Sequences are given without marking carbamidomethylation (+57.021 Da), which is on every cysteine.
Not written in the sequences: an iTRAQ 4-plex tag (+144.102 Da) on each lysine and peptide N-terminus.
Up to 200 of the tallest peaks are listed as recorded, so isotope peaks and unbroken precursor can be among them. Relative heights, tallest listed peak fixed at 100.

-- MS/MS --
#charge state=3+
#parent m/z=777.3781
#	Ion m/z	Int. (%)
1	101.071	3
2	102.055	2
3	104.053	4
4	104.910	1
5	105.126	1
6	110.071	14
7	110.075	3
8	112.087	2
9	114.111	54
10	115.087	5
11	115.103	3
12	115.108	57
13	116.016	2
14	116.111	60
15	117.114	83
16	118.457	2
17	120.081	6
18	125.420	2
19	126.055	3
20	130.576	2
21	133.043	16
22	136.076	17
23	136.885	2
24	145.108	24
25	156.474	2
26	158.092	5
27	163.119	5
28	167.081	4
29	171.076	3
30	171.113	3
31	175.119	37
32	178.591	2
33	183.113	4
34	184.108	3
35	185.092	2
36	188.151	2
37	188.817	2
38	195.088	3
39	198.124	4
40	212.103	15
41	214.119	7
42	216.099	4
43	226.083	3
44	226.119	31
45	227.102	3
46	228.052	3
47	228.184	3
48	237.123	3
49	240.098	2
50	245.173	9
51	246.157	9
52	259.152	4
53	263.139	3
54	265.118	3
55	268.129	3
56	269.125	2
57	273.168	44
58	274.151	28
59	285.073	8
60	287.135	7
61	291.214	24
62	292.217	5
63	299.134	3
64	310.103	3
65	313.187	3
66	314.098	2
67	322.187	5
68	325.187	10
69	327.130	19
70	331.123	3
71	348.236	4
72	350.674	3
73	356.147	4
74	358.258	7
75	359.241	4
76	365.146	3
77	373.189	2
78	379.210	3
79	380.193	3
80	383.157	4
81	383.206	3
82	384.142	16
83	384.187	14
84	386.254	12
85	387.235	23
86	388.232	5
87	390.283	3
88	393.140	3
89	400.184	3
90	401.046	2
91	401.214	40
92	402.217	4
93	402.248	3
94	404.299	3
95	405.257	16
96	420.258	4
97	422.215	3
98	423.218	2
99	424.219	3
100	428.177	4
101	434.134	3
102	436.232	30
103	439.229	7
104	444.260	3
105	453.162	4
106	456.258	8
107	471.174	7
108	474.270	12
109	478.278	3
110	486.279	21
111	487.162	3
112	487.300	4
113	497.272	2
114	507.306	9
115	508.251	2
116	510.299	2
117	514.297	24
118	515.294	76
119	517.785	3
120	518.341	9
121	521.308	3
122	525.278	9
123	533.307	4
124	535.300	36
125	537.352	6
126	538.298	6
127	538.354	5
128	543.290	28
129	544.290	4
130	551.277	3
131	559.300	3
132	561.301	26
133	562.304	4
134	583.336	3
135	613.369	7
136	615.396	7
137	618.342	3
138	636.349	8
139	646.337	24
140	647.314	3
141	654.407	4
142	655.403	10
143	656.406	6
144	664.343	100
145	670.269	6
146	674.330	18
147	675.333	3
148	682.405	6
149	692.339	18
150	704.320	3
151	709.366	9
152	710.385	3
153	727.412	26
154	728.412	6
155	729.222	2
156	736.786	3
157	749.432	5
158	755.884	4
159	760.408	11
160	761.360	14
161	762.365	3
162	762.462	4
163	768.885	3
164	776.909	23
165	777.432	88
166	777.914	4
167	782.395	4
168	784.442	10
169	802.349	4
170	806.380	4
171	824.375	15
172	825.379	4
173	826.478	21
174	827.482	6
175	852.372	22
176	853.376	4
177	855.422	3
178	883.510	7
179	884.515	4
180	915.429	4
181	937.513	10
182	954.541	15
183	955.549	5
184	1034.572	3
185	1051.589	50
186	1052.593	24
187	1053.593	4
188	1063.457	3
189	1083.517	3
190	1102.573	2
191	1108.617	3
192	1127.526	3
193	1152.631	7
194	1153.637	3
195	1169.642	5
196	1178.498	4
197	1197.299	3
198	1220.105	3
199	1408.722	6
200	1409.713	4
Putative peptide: ELSSMCPNDTPQVNVLPER (prob. 0.99)
Chemical formula: C94[13C]3H160N27[15N]O34S2; Monoisotopic mass: 2329.1164 Da; Share of listed intensity explained: 52%; Protein match: Actin-like protein 7A (Actl7a, Q9QY84); Location: 382-400; Taxon: Mus musculus; Neutral mass: 2329.112 Da; Stretches of unproven order: P7-N8, P17-E18
Labelled peaks:
* 101.071 = imm. Q
* 102.055 = imm. E
* 104.053 = imm. M
* 112.087 = imm. R-NH3
* 114.111 = reporter ion
* 115.103 = reporter ion
* 115.108 = reporter ion
* 116.111 = reporter ion
* 117.114 = reporter ion
* 133.043 = imm. C(cam)
* 145.108 = tag ion
* 158.092 = y1-NH3
* 175.119 = y1
* 246.157 = a1
* 274.151 = b1
* 287.135 = y2-NH3
* 313.187 = internal VNV
* 325.187 = internal PQV
* 327.130 = internal PND
* 331.123 = internal NDT
* 359.241 = a2
* 383.206 = y3-H2O
* 384.187 = y3-NH3
* 387.235 = b2
* 401.214 = y3
* 402.217 = y3 isotope
* 428.177 = internal PNDT
* 439.229 = internal PQVN
* 456.258 = b3-H2O
* 474.270 = b3
* 487.162 = internal CPND
* 497.272 = y4-NH3
* 514.297 = y4
* 517.785 = y9-NH3²⁺
* 533.307 = a4
* 538.298 = internal PQVNV
* 543.290 = b4-H2O
* 544.290 = b4-H2O isotope
* 561.301 = b4
* 562.304 = b4 isotope
* 613.369 = y5
* 664.343 = a5
* 674.330 = b5-H2O
* 675.333 = b5-H2O isotope
* 692.339 = b5
* 710.385 = y6-NH3
* 727.412 = y6
* 728.412 = y6 isotope
* 824.375 = a6
* 825.379 = a6 isotope
* 826.478 = y7
* 827.482 = y7 isotope
* 852.372 = b6
* 853.376 = b6 isotope
* 937.513 = y8-NH3
* 954.541 = y8
* 955.549 = y8 isotope
* 1034.572 = y9-NH3
* 1051.589 = y9
* 1052.593 = y9 isotope
* 1053.593 = y9 2nd isotope
* 1063.457 = b8
* 1152.631 = y10
* 1153.637 = y10 isotope
* 1178.498 = b9

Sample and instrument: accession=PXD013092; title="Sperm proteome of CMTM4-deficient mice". The sample derives from Mus musculus. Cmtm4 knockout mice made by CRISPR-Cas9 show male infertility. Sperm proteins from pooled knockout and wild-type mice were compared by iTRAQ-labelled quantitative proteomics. Recorded for this sample: material: sperm; itraq mix: Cmtm4 knockout and wild type. Digestion of the proteins employed trypsin. The instrument was Q Exactive.